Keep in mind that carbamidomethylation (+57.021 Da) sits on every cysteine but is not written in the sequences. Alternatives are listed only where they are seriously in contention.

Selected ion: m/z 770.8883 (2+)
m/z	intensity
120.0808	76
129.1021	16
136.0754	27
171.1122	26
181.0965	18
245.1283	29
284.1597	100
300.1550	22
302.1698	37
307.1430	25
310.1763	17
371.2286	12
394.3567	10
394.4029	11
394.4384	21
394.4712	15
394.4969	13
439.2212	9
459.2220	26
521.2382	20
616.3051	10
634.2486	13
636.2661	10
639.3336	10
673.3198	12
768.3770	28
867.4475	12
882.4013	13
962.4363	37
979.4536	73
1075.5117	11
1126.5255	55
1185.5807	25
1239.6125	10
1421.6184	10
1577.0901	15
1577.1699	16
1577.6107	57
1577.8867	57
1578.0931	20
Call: STLIFPFVDVDCK - very strong
PTMs: only the fixed ones
Formula: C71H109N15O21S
Monoisotopic mass: 1539.7643 Da
Mass error: -1.5 ppm
Bonds covered: 7 of 12
Measured neutral mass: 1539.762 Da
Peak annotations:
- y2, 307.1430
- y4, 521.2382
- y5, 636.2661
- y7, 882.4013
- y8, 979.4536
- y9, 1126.5255
- y10, 1239.6125
- b3, 302.1698
- y1-18, 129.1021
- y8-17, 962.4363
- b3-18, 284.1597
- internal FP, 245.1283
- internal PFVD, 459.2220
- internal PFVDVD, 673.3198
- immonium F, 120.0808
Likely interfering peptide: LGEVVTTIPTIGFNVETVEYK, 3+, precursor 770.41. Ions: b2 171.1122, b3 300.1550, y2 310.1763, y3 439.2212, y5 639.3336, y6 768.3770, y7 867.4475, y10 1185.5807

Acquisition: Sample organism: Schistosoma mansoni. The sample: material: esophageal fragment of adult worm; time: adult, 45 days after mouse infection. Protease for the digest: trypsin. The data come from Q Exactive HF.